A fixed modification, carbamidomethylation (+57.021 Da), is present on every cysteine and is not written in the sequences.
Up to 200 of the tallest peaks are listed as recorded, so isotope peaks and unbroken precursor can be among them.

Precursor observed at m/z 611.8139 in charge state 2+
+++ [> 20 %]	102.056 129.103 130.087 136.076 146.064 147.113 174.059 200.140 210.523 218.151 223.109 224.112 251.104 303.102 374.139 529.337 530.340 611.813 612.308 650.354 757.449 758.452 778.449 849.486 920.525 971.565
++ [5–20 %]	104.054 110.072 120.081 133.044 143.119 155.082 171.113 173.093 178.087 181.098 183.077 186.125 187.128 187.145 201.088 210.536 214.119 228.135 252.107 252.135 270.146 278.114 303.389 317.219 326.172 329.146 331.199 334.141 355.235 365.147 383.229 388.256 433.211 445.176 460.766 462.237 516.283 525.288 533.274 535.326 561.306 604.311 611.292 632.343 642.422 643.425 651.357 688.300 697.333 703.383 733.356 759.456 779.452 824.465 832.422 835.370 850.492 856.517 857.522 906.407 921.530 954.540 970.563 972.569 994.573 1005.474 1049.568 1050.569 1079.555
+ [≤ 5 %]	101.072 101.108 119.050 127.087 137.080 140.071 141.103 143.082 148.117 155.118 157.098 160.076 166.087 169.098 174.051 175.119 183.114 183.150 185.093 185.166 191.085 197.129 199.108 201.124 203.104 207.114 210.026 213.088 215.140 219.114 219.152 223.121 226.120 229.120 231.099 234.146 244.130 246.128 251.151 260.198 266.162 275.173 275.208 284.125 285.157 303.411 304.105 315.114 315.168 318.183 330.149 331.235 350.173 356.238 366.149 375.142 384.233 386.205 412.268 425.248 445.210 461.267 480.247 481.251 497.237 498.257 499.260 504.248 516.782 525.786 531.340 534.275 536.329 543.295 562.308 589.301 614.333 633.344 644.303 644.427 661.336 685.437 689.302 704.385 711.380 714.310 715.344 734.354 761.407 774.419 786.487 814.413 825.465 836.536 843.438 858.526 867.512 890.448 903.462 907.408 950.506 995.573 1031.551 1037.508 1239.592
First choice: (ac)-MEAAKDFAVAK, very strong
Mods: acetylation on the N-terminus | Formula: C54H87N13O17S | Matched intensity: 49% | Backbone bonds with an ion: 10 of 10 | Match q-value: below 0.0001 | Taxon: Drosophila melanogaster | Observed mass: 1221.613 Da | Stretches of unproven order: none
Assignments: immonium K (101.108), immonium E (102.056), immonium M (104.054), immonium F (120.081), y1-H2O (129.103), y1-NH3 (130.087), internal-AA (143.082), internal-AV-CO (143.119), a1 (146.064), y1 (147.113), y1 isotope (148.117), internal-AV (171.113), internal-EA-CO (173.093), b1 (174.059), internal-EA-H2O (183.077), y2-H2O (200.140), internal-EA (201.088), y2-NH3 (201.124), y2 (218.151), internal-FA (219.114), y2 isotope (219.152), internal-KD (244.130), b2 (303.102), b2 isotope (304.105), internal-AKD (315.168), y3 (317.219), internal-FAV (318.183), internal-DFA (334.141), b3 (374.139), b3 isotope (375.142), internal-AAKD (386.205), y4 (388.256), y8(2+) (425.248), internal-DFAV (433.211), b4 (445.176), y9(2+) (460.766), y9(2+) isotope (461.267), internal-AKDF (462.237), y10-H2O(2+) (516.283), y10-H2O(2+) isotope (516.782), y10(2+) (525.288), y10(2+) isotope (525.786), y5 (535.326), y5 isotope (536.329), parent(2+) (611.813), y6-H2O (632.343), y6-H2O isotope (633.344), y6 (650.354), y6 isotope (651.357), b6 (688.300), b6 isotope (689.302), y7 (778.449), y7 isotope (779.452), b7 (835.370), y8 (849.486), y8 isotope (850.492), b8 (906.407), b8 isotope (907.408), y9 (920.525), y9 isotope (921.530), b9 (1005.474), y10-H2O (1031.551), y10 (1049.568), y10 isotope (1050.569)

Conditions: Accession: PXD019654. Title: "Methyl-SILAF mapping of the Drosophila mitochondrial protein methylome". The material is from Drosophila melanogaster. Digestion was done with trypsin. MS/MS fragmentation: HCD.